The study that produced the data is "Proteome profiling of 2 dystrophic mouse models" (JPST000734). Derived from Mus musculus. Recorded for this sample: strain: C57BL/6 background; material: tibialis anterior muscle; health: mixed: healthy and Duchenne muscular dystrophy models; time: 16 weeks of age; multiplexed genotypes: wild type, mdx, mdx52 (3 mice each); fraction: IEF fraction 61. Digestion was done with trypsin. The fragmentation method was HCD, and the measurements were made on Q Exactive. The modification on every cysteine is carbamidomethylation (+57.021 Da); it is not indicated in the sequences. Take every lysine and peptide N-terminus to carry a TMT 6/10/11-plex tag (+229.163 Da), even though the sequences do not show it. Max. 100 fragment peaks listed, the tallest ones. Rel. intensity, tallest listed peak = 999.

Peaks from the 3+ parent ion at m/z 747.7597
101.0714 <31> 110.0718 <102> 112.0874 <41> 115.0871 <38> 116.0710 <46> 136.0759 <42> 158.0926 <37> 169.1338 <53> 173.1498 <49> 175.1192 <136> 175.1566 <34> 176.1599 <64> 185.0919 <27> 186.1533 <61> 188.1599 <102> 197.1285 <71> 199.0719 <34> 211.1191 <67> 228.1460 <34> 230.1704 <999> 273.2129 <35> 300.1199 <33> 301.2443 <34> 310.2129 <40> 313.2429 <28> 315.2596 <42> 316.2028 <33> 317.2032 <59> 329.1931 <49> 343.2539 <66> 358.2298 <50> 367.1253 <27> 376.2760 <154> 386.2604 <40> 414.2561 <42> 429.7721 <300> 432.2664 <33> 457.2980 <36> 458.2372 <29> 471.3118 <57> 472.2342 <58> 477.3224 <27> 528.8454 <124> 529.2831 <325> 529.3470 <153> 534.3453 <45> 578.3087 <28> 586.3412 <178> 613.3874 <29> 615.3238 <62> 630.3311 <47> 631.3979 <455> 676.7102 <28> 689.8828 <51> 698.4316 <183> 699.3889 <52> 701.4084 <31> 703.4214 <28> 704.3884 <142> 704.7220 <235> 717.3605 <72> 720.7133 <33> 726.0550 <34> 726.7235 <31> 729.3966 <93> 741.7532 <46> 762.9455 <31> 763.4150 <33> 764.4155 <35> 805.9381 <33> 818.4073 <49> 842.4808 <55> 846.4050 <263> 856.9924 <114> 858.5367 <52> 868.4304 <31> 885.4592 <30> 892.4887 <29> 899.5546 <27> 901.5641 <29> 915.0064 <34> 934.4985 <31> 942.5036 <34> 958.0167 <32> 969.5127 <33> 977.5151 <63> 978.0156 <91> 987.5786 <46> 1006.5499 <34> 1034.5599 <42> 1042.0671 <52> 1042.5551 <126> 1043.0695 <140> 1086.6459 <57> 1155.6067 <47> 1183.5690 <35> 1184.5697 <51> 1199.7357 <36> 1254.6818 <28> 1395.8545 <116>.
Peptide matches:
#1 PSDTSEPVLVEARPGTK (good)
Modifications: only the fixed ones
Chemical formula: C92[13C]8H167N23[15N]2O32
Monoisotopic mass: 2240.2418 Da
Precursor mass error: +6.9 ppm
Intensity explained: 49%
From protein: Myomesin 2 (Myom2, Q14BI5)
Species: Mus musculus
Observed mass: 2240.257 Da
Peak annotations: immonium R-NH3 112.09; intact tag 230.17; internal-PVL 310.21; y4²⁺ 316.20; y1 376.28; a2 386.26; b2 414.26; y6²⁺ 429.77; y2 477.32; b3 529.28; y3 534.35; y4-H2O 613.39; b4 630.33; y4 631.40; y11²⁺ 698.43; b5 717.36; prec-H2O³⁺ 741.75; y12²⁺ 762.95; b13²⁺ 805.94; a6 818.41; b6 846.41; y14²⁺ 856.99; y6 858.54; y16²⁺ 958.02; y7 987.58; y8 1086.65; b9 1155.61; y9 1199.74; b10 1254.68; y11 1395.85